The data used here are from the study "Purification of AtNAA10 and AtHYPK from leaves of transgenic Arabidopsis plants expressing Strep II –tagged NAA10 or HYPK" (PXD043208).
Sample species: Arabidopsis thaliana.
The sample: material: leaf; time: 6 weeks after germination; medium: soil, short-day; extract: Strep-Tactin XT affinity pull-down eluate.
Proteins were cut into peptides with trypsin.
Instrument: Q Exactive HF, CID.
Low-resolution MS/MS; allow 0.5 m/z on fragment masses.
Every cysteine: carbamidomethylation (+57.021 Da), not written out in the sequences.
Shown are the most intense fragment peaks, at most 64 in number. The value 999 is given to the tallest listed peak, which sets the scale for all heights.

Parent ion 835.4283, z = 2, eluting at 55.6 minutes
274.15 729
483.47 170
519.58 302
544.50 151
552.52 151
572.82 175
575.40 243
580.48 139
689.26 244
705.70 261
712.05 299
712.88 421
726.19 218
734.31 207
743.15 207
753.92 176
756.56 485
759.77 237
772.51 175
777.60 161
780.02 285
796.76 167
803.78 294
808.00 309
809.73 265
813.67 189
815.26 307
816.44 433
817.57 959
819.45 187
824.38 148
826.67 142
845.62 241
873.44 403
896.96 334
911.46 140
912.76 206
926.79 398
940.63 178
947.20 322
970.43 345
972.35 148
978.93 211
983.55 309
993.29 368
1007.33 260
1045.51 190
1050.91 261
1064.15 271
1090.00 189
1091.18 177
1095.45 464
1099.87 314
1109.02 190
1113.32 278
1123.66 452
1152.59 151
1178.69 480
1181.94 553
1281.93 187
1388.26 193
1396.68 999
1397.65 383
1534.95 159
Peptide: FLDILQDLHGEDVR
Match confidence: 99%
Modified residues: none
Formula: C74H116N20O24
Intensity explained: 19%
Bond coverage: 4 of 13
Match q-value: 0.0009
Annotation:
274.15 y2
575.40 y5
826.67 precursor-H2O^2
845.62 b7
940.63 b8-H2O or y8
1095.45 b9
1152.59 b10
1396.68 b12
1397.65 b12 isotope